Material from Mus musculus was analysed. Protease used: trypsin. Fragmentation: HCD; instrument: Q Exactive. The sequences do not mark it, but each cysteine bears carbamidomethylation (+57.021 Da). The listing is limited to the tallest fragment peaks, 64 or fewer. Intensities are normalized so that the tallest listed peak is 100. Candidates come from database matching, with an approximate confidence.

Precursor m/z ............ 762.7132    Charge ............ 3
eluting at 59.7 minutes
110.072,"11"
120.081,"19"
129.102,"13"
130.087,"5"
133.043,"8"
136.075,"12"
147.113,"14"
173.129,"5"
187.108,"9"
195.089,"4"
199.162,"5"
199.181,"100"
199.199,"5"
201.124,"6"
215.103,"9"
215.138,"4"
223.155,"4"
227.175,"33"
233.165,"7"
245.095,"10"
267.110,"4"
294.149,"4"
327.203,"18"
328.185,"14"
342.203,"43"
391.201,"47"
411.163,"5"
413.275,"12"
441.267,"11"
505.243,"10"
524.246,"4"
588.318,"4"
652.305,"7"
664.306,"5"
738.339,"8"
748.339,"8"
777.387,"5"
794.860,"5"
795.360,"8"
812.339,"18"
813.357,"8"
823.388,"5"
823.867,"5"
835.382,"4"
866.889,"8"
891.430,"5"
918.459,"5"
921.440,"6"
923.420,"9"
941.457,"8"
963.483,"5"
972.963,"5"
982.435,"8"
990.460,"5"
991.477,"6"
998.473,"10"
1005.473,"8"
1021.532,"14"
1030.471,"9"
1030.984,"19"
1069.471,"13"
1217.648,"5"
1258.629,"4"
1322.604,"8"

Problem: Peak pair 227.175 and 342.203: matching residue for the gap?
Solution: That is a gap of 115.028, so it matches aspartate (D) (residue mass 115.027).

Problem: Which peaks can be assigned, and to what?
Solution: 199.181 a2; 391.201 y3; 342.203 b3; 227.175 b2; 120.081 imm F; 812.339 y6; 327.203 y3-CH4SO; 1021.532 b10; 147.113 y1; 328.185 internal LDV; 1069.471 y9; 129.102 y1-H2O; 413.275 a4; 441.267 b4; 110.072 imm H; 245.095 internal PM(ox); 998.473 y19-CH4SO(2+); 505.243 y4; 923.420 y17(2+); 215.103 internal DV; 187.108 internal VS; 1030.471 y19(2+); 133.043 imm C(cam); 795.360 y14(2+) isotope; 1005.473 y9-CH4SO; 1322.604 y12; 982.435 y8; 748.339 y6-CH4SO; 866.889 y16(2+); 652.305 y5; 201.124 internal LS; 173.129 internal LS-CO; 411.163 internal SGHE; 823.388 y15(2+); 130.087 y1-NH3; 891.430 y17-CH4SO(2+); 794.860 y14(2+); 972.963 y18(2+); 1217.648 b12; 294.149 y2; 195.089 internal GH

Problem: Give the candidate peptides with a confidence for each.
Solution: LLDVLSGHEGPVSGLCFNPM(ox)K, probability 99%

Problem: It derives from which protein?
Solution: Periodic tryptophan protein 2 homolog (Pwp2, Q8BU03), residues 493 to 513.